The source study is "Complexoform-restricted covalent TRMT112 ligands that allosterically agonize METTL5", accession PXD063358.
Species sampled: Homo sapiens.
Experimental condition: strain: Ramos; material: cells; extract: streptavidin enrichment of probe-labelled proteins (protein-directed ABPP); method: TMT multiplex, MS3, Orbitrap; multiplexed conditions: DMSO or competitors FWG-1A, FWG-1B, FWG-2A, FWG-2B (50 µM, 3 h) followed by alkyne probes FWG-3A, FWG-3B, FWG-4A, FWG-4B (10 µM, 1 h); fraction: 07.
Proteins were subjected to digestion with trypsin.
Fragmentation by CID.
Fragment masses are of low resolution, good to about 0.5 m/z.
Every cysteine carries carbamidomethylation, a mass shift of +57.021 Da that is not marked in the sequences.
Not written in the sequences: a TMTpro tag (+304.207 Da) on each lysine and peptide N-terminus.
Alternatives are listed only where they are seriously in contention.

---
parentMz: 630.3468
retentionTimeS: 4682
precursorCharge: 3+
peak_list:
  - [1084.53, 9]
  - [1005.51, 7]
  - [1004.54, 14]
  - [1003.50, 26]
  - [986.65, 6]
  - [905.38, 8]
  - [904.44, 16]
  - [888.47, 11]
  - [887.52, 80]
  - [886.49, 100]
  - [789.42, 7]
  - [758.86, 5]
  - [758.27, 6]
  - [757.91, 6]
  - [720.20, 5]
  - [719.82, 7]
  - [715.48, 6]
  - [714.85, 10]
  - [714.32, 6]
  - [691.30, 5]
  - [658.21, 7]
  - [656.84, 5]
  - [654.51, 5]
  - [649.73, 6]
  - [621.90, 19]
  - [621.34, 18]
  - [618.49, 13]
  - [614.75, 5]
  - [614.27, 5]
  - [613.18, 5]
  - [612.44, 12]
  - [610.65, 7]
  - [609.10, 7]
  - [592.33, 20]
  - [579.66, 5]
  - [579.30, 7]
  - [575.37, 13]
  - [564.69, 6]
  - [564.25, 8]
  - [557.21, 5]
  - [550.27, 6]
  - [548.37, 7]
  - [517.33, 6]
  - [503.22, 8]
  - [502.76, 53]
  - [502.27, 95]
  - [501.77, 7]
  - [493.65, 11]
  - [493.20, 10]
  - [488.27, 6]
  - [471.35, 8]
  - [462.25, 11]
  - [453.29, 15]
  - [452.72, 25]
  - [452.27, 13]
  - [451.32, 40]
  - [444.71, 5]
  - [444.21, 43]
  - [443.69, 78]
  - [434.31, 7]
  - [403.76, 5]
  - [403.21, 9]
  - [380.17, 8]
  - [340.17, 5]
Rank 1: ATDPSQVPDVISSIR (confidence 0.99)
Formula: C75[13C]7H138N20[15N]2O28; Monoisotopic mass: 1888.0226 Da; Bonds covered: 6 of 14; Source protein: TBC1 domain family member 4 (TBC1D4, O60343); Position in protein: 161-175; Protein's organism: Homo sapiens; Neutral mass: 1888.019 Da
Identified fragments: y8^2 = 443.69, b6^2 = 452.72, y4 = 462.25, y9^2 or b7-H2O^2 = 493.20, b7^2 = 502.27, a3 = 564.25, y5 = 575.37, b3 = 592.33, b11^2 = 714.85, y7 = 789.42, y8 = 886.49, b6 = 904.44, b6 13C = 905.38, b7 = 1003.50, b7 13C = 1004.54